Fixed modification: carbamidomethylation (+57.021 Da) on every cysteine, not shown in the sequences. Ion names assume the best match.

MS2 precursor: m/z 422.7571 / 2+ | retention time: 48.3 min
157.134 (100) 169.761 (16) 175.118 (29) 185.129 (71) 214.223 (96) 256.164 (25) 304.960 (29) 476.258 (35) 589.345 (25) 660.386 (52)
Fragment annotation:
  157.134 a2
  185.129 b2
  660.386 y6
  476.258 y4
  175.118 y1
  256.164 b3
  589.345 y5
Candidates, best first:
1. ALAIAVMR [0.99]
PTMs: none
Formula: C37H69N11O9S
Explained intensity: 71%
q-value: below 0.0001
Protein's organism: Mycobacterium tuberculosis
Measured neutral mass: 843.500 Da

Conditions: Taxon: Mycobacterium tuberculosis. Cells grown statically in Middlebrook 7H9 with OADC, bead-beating lysis, SDS/DTT, 1D SDS-PAGE, in-gel trypsin digestion (fractionated or total load), C18 cleanup; nano-LC C18 with Q Exactive HF, data-dependent top-25 HCD. Recorded for this sample: material: cells; medium: Middlebrook 7H9 with OADC; extract: whole-cell lysate, in-gel trypsin digest. Enzyme: trypsin.